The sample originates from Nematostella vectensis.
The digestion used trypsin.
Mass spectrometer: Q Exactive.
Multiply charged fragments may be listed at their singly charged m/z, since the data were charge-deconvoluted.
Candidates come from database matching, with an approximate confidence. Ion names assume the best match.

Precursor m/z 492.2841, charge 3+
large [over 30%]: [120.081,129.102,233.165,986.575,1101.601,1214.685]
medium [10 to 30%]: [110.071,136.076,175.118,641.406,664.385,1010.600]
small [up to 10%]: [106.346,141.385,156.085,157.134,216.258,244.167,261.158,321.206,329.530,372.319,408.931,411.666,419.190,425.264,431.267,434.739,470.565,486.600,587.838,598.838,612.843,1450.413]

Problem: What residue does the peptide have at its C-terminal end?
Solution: Arginine (R).

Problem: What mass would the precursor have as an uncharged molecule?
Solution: In daltons, 1473.830, from (m/z − 1.00728) × 3.

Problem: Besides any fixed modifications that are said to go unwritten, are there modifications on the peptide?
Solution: Modifications to report: none.

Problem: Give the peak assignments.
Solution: 175.12 = y1; 425.26 = y7++; 986.58 = y8; 1101.60 = y9; 1214.69 = y10; 664.39 = y11++; 261.16 = b2; 598.84 = y10-H2O++; 233.17 = a2; 110.07 = H immonium; 120.08 = F immonium

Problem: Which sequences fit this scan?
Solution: FLIDHHGKPVRR 99%

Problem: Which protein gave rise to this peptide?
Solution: Glutathione peroxidase (NEMVEDRAFT_v1g81388, A7RH42), residues 101 to 112.

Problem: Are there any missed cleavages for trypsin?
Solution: 1, after R11.

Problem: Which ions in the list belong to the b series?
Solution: b2.